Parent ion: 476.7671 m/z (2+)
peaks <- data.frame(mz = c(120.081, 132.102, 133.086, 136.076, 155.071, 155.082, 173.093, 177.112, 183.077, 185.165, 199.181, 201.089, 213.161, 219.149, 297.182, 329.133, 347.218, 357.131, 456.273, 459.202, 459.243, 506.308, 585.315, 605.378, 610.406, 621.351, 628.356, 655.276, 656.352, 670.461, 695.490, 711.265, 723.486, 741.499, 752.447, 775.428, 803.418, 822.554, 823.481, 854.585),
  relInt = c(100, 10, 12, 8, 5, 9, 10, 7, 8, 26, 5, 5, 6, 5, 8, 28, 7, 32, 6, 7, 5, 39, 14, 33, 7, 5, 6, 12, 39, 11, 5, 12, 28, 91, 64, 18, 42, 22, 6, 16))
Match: EAFVRAFL [secure]
Monoisotopic mass: 951.5178 Da
Mass error: +1.9 ppm
Intensity explained: 47%
Backbone bonds with an ion: 5 of 7
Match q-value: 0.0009
Observed mass: 951.520 Da
Peak annotations: F immonium (120.081), y1 (132.102), a2 (173.093), b2-H2O (183.077), b2 (201.089), y4 (506.308), b5-H2O (585.315), y5 (605.378), b6-H2O (656.352), y6 (752.447), b7-H2O (803.418), y7 (823.481)
Likely interfering peptide: VLAVRIAVL (2+), giving b2 (213.161), y6 (670.461), b7 (723.486), y7 (741.499), b8 (822.554), y8 (854.585)

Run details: organism=Homo sapiens. The sample: material: primary tumor tissue (colon); clinical group: colorectal signet ring cell carcinoma; extract: HLA class I peptides (W6/32 immunoprecipitation). The workflow contained no protease digestion step. The mass spectrometer was Orbitrap Ascend.